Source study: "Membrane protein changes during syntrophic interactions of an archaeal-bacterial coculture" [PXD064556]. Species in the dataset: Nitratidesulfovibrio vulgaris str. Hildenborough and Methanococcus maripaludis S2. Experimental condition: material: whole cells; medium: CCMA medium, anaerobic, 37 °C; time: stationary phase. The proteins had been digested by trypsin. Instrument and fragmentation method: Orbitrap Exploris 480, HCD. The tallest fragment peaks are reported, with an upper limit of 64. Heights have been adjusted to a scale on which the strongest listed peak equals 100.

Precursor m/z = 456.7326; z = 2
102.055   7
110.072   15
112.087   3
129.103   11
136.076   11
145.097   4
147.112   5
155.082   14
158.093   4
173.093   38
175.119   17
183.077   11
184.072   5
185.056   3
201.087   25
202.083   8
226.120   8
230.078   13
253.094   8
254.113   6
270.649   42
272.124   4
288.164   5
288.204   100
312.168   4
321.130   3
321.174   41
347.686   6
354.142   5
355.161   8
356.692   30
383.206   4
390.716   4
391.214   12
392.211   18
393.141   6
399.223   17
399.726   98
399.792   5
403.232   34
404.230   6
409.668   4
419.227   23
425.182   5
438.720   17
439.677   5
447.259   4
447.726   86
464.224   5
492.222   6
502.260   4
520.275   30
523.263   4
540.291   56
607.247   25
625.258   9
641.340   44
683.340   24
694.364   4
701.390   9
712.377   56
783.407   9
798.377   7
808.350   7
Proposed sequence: EAATHDLR (near certain)
Theoretical neutral mass: 911.4461 Da; Intensity explained: 66%; Backbone bonds with an ion: 7 of 7; Protein: Type I secretion outer membrane protein, TolC family (DVU_1013, Q72DB6)
Peaks accounted for:
175.119 → y1
288.204 → y2
403.232 → y3
540.291 → y4
270.649 → y4^2+
641.340 → y5
321.174 → y5^2+
712.377 → y6
356.692 → y6^2+
783.407 → y7
392.211 → y7^2+
201.087 → b2
272.124 → b3
625.258 → b6
158.093 → y1-NH3
523.263 → y4-NH3
312.168 → y5-H2O^2+
694.364 → y6-H2O
347.686 → y6-H2O^2+
383.206 → y7-H2O^2+
183.077 → b2-H2O
254.113 → b3-H2O
355.161 → b4-H2O
492.222 → b5-H2O
607.247 → b6-H2O
102.055 → a1
173.093 → a2
447.726 → precursor-H2O^2+
253.094 → int(HD)
354.142 → int(THD)
425.182 → int(ATHD)
110.072 → imm(H)
112.087 → imm(R-NH3)